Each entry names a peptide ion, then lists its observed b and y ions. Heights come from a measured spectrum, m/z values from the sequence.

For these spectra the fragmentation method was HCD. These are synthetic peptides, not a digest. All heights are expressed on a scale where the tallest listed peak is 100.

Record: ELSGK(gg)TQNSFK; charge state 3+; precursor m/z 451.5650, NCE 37
147.113	60	y1
294.181	49	y2
312.161	24	y5(2+)
362.685	1	y6(2+)
381.213	48	y3
483.754	9	y7(2+)
495.256	66	y4
512.265	4	y8(2+)
612.323	3	y10(2+)
623.315	31	y5
724.362	100	y6
966.500	3	y7
1023.522	2	y8

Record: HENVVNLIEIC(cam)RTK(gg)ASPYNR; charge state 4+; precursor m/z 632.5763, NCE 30
175.119	2	y1
267.109	2	b2
275.143	1	y4(2+)
290.148	5	b5(2+)
347.169	5	b6(2+)
381.152	3	b3
403.711	7	b7(2+)
452.225	3	y3
460.253	1	b8(2+)
480.220	19	b4
549.278	5	y4
574.630	1	y13(3+)
579.289	10	b5
603.821	3	y9(2+)
636.310	3	y5
683.836	17	y10(2+)
693.331	33	b6
707.347	3	y6
739.383	1	b12(2+)
740.378	28	y11(2+)
789.906	1	b13(2+)
804.899	100	y12(2+)
806.416	28	b7
861.441	32	y13(2+)
917.983	7	y14(2+)
919.500	3	b8
975.005	11	y15(2+)
1048.542	2	b9

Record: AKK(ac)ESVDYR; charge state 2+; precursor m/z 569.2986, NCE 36
175.119	9	y1
200.139	9	b2
338.182	100	y2
370.245	12	b3
453.209	4	y3
469.733	2	y7(2+)
499.287	2	b4
533.780	7	y8(2+)
552.278	2	y4
639.310	21	y5
768.352	31	y6
800.415	4	b7
938.458	49	y7

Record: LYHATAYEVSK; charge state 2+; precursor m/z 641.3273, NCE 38
147.113	100	y1
234.145	83	y2
333.213	35	y3
414.214	73	b3
462.256	15	y4
485.251	14	b4
503.254	53	y9(2+)
586.298	10	b5
625.319	13	y5
696.356	14	y6
797.404	31	y7
820.399	14	b7
868.441	55	y8
949.441	21	b8

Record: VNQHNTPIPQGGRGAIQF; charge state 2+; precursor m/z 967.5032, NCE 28
294.145	3	y2
342.177	9	b3
479.236	17	b4
593.279	31	b5
694.327	43	b6
700.363	3	b13(2+)
748.410	6	y7
764.392	14	b15(2+)
796.918	29	y15(2+)
805.432	15	y8
820.934	25	b16(2+)
860.948	8	y16(2+)
884.964	31	b17(2+)
904.464	50	b8
917.969	6	y17(2+)
933.490	3	y9
1030.543	100	y10
1129.575	5	b10
1143.627	6	y11
1240.680	79	y12
1341.727	30	y13
1455.770	22	y14

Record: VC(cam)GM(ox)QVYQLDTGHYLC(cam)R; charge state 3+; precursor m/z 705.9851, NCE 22
260.106	47	b2
453.716	6	y7(2+)
691.290	12	b6
713.333	29	y11(2+)
762.867	12	y12(2+)
826.896	12	y13(2+)
928.925	100	y15(2+)

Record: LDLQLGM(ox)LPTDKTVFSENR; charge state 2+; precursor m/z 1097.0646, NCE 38
175.119	11	y1
229.118	36	b2
289.162	28	y2
342.202	28	b3
418.204	4	y3
470.261	26	b4
505.237	19	y4
583.345	6	b5
640.366	6	b6
647.325	16	y11(2+)
652.305	28	y5
703.867	3	y12(2+)
751.373	18	y6
777.385	1	y13(2+)
787.402	6	b7
805.896	3	y14(2+)
852.421	23	y7
862.438	3	y15(2+)
980.516	66	y8
1095.543	11	y9
1196.591	8	y10
1293.643	100	y11
1406.727	16	y12
1610.784	3	y14

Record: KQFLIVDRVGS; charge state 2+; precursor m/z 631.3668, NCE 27
257.161	11	b2
418.241	11	y4
517.313	11	b4
533.268	22	y5
550.335	22	b9(2+)
632.336	44	y6
745.420	56	y7
858.504	44	y8
1005.573	100	y9
1133.631	44	y10

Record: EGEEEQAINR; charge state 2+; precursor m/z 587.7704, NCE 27
175.119	16	y1
187.071	14	b2
289.162	95	y2
301.174	2	y5(2+)
316.114	16	b3
365.696	3	y6(2+)
402.246	64	y3
430.217	4	y7(2+)
445.157	8	b4
473.283	100	y4
494.738	4	y8(2+)
523.249	3	y9(2+)
574.199	6	b5
601.342	91	y5
702.258	5	b6
730.384	61	y6
773.295	5	b7
859.427	38	y7
886.379	3	b8
988.469	6	y8
1045.491	4	y9

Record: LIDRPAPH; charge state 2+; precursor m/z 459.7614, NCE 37
156.077	52	y1
227.175	7	b2
253.130	47	y2
289.164	7	y5(2+)
333.700	8	b6(2+)
403.219	12	y7(2+)
421.219	9	y4
498.303	22	b4
577.320	18	y5
595.356	10	b5
666.393	100	b6
692.347	70	y6
805.432	45	y7

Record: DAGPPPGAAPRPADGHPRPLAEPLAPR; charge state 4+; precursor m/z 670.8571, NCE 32
175.119	1	y1
187.071	13	b2
244.093	6	b3
341.146	5	b4
438.198	1	b5
553.346	6	y5
608.862	2	y11(2+)
649.694	2	y18(3+)
673.373	2	y19(3+)
697.052	2	y20(3+)
705.902	26	y13(2+)
716.059	7	y21(3+)
748.410	65	y22(3+)
780.761	100	y23(3+)
813.112	23	y24(3+)
832.119	23	y25(3+)
847.460	2	y16(2+)
963.562	2	y9
1084.553	2	b12

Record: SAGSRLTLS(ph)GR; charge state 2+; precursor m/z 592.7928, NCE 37
159.076	61	b2
175.119	100	y1
216.098	22	b3
232.140	51	y2
303.130	10	b4
459.231	40	b5
572.315	18	b6
673.363	35	b7
786.447	13	b8

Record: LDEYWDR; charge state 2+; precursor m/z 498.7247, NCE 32
175.119	41	y1
229.118	53	b2
290.146	16	y2
358.161	11	b3
476.225	51	y3
639.289	59	y4
768.331	86	y5
883.358	100	y6

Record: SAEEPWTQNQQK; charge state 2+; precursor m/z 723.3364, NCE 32
147.113	6	y1
159.076	52	b2
275.171	5	y2
288.119	43	b3
403.230	4	y3
417.162	12	b4
466.733	3	y7(2+)
514.214	2	b5
515.259	51	y8(2+)
517.273	20	y4
644.302	2	y10(2+)
645.331	15	y5
700.294	1	b6
746.379	46	y6
932.458	19	y7
1029.511	100	y8
1158.554	7	y9
1287.596	2	y10